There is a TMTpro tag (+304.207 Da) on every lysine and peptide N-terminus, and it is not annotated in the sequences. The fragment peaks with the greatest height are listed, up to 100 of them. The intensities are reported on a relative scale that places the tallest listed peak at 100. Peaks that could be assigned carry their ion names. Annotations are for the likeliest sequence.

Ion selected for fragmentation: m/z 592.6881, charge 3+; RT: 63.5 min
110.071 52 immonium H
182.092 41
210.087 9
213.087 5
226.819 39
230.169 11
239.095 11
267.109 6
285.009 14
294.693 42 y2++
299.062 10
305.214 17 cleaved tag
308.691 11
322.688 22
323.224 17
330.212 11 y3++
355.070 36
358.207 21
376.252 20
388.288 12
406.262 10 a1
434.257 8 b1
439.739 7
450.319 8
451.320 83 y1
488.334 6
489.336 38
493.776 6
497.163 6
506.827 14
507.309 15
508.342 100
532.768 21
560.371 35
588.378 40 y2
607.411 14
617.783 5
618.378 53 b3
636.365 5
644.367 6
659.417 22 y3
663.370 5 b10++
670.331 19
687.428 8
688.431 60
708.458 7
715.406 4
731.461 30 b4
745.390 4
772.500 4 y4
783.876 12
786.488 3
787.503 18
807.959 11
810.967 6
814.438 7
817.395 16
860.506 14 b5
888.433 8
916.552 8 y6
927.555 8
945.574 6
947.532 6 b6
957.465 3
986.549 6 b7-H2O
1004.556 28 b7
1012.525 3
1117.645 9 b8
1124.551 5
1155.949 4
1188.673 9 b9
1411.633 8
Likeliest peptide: ELALQ[+0.9840]SGLAHK - high, 99%
PTMs: deamidation on Q5; Chemical formula: C67[13C]14H136N16[15N]4O23; Mass error: -0.8 ppm; Explained intensity: 37%; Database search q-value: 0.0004

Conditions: Enzyme: trypsin. MS/MS acquired on Orbitrap Fusion Lumos.